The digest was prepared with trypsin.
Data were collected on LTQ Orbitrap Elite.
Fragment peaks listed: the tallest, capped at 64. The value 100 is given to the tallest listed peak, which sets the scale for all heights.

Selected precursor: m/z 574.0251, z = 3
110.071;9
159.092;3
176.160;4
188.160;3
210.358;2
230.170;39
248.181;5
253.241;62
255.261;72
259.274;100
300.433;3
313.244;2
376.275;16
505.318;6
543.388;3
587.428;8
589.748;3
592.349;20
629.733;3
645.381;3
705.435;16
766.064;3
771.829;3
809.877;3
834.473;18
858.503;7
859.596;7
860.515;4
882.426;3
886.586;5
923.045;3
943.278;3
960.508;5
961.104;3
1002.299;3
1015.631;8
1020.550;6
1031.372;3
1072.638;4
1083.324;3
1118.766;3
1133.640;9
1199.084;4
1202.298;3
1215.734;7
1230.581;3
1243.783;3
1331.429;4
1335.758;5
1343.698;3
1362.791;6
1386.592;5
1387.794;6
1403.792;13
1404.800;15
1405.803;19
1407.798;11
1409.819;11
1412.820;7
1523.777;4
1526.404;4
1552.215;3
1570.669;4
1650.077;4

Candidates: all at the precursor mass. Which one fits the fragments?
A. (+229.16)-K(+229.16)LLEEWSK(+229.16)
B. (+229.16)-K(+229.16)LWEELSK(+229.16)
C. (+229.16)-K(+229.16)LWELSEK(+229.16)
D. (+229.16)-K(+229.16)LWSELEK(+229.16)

Candidate C: (+229.16)-K(+229.16)LWELSEK(+229.16). Matches (b and y ions) = 4 for A, 8 for B, 10 for C and 8 for D.

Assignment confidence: 0.99
Annotated peaks:
159.092: W immonium
230.170: tag ion
376.275: y1+
505.318: y2+
587.428: b1+
592.349: y3+
705.435: y4+
834.473: y5+
886.586: b3+
1015.631: b4+
1020.550: y6+
1133.640: y7+